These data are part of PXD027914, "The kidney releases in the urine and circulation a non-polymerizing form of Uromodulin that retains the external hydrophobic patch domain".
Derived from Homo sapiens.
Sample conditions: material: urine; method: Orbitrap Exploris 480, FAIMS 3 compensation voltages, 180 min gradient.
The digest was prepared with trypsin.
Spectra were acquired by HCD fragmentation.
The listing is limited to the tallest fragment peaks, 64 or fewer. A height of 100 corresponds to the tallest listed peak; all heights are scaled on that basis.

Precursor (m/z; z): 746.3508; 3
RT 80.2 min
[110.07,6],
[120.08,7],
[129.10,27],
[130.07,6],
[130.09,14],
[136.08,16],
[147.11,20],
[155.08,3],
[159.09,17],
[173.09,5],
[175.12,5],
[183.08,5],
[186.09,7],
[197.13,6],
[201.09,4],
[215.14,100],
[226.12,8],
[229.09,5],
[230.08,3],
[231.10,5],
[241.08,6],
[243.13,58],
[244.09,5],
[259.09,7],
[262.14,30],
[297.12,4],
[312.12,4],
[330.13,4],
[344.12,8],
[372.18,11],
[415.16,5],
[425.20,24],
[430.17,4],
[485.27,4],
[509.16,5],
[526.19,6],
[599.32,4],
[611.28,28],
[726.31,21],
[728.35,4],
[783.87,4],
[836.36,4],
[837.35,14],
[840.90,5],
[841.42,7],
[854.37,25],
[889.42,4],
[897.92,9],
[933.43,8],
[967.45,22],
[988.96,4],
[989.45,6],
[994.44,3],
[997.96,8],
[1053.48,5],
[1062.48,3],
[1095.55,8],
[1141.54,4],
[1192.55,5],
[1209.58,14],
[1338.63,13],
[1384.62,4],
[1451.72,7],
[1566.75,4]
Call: LEEANNDLENKIQDWYDK
How sure: 0.99
Mass error: +1.0 ppm; Intensity explained: 88%; Backbone bonds with an ion: 17 of 17; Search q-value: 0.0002; Taxon: Homo sapiens
Peak annotations: 129.10 y1-H2O; 130.09 y1-NH3; 136.08 imm. Y; 147.11 y1; 159.09 imm. W; 173.09 EA-CO internal; 183.08 EA-H2O internal; 186.09 AN internal; 201.09 EA internal; 215.14 a2; 229.09 NN internal; 230.08 ND internal; 231.10 EE-CO internal; 241.08 EE-H2O internal; 243.13 b2; 244.09 EN internal; 259.09 EE internal; 262.14 y2; 312.12 EEA-H2O internal; 330.13 EEA internal; 344.12 NND internal; 372.18 b3; 415.16 ANND internal; 425.20 y3; 430.17 QDW internal; 485.27 LENK internal; 611.28 y4; 726.31 y5; 783.87 y12^2+; 836.36 y6-H2O; 837.35 y6-NH3; 840.90 y13^2+; 854.37 y6; 889.42 y14-NH3^2+; 897.92 y14^2+; 933.43 y15^2+; 967.45 y7; 988.96 y16-H2O^2+; 989.45 y16-NH3^2+; 997.96 y16^2+; 1053.48 y17-H2O^2+; 1062.48 y17^2+; 1095.55 y8; 1192.55 y9-NH3; 1209.58 y9; 1338.63 y10; 1451.72 y11; 1566.75 y12